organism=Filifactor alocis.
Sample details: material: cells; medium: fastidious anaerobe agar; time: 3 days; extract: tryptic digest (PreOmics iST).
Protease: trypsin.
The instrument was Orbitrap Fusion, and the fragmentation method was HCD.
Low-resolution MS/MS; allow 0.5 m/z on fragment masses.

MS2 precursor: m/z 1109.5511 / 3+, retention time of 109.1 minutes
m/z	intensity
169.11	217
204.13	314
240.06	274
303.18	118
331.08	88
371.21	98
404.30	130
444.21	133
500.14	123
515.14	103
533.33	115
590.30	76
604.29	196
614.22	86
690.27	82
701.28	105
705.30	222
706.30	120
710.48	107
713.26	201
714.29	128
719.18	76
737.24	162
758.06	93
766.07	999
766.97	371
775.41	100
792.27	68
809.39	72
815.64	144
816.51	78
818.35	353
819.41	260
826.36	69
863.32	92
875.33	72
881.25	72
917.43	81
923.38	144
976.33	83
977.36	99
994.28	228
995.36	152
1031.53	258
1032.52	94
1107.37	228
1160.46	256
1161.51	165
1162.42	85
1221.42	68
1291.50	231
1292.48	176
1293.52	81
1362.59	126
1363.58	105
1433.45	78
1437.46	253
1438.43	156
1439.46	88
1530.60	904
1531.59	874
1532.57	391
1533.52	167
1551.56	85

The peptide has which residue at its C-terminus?
Lysine [K].

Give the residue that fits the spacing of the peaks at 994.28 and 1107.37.
Observed difference: 113.09. Matching residue: leucine or isoleucine (L/I). Residue mass: 113.08.

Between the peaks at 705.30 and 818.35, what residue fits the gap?
Gap: 113.05 | Match: leucine or isoleucine (L/I) | Residue mass: 113.08

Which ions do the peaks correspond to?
[(204.13, "y2"), (303.18, "y3"), (604.29, "y6"), (705.30, "y7"), (818.35, "y8"), (917.43, "y9"), (1031.53, "y10"), (1160.46, "y11"), (1291.50, "y12"), (1362.59, "y13"), (1530.60, "y15"), (766.07, "y15++"), (815.64, "y16++"), (590.30, "b5"), (737.24, "b6"), (923.38, "b7"), (994.28, "b8"), (1107.37, "b9"), (1221.42, "b10"), (1437.46, "b12"), (515.14, "y5-H2O"), (976.33, "b8-H2O"), (706.30, "y7 isotope"), (995.36, "b8 isotope"), (1032.52, "y10 isotope"), (1161.51, "y11 isotope"), (1292.48, "y12 isotope"), (1363.58, "y13 isotope"), (1438.43, "b12 isotope"), (1531.59, "y15 isotope")]

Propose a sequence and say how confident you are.
ITMDEFWALNTDIFVPAAMENVLTAETVGK
Est. probability: 99%
Not ruled out: nothing close

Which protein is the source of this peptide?
Glutamate dehydrogenase (gluD, D6GU59), residues 285 to 314.

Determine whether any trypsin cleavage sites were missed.
No missed sites.